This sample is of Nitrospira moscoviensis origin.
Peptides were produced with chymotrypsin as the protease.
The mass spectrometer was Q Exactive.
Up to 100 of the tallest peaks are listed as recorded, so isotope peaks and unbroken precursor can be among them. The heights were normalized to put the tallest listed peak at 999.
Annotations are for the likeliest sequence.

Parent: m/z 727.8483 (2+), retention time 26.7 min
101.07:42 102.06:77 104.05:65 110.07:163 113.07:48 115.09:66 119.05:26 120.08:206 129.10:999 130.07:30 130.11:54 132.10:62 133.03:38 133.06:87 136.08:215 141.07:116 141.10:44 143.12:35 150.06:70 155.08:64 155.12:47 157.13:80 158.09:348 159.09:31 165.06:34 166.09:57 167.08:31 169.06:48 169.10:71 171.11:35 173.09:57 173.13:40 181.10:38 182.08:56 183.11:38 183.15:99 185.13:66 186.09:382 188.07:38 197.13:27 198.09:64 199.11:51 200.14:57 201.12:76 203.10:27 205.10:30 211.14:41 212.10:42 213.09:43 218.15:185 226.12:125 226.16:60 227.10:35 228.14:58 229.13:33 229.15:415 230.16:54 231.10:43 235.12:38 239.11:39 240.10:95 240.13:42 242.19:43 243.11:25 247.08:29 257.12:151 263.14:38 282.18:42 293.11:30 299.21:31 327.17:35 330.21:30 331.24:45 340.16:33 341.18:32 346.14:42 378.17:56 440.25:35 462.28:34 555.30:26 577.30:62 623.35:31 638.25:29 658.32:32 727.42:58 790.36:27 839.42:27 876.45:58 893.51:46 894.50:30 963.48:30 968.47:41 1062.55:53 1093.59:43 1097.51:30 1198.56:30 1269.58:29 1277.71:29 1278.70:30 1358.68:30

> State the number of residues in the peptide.
The peptide has 13 residues.

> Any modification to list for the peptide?
Negative.

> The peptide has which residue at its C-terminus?
The residue is alanine (A).

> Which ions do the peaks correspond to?
218.15 = y2 | 331.24 = y3 | 462.28 = y4 | 577.30 = y5 | 839.42 = y7 | 968.47 = y8 | 1097.51 = y9 | 1198.56 = y10 | 186.09 = b2 | 257.12 = b3 | 200.14 = y2-H2O | 201.12 = y2-NH3 | 169.06 = b2-NH3 | 239.11 = b3-H2O | 240.10 = b3-NH3 | 340.16 = b4-H2O | 158.09 = a2 | 229.13 = a3 | 346.14 = internal-VDM | 378.17 = internal-YVD | 102.06 = immonium E | 104.05 = immonium M | 136.08 = immonium Y

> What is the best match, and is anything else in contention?
NAATEEYVDMIKA (near certain)

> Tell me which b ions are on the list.
b2 and b3.

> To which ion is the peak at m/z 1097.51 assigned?
For m/z 1097.51, the assignment is y9: the last 9 residues (EEYVDMIKA), charge 1+.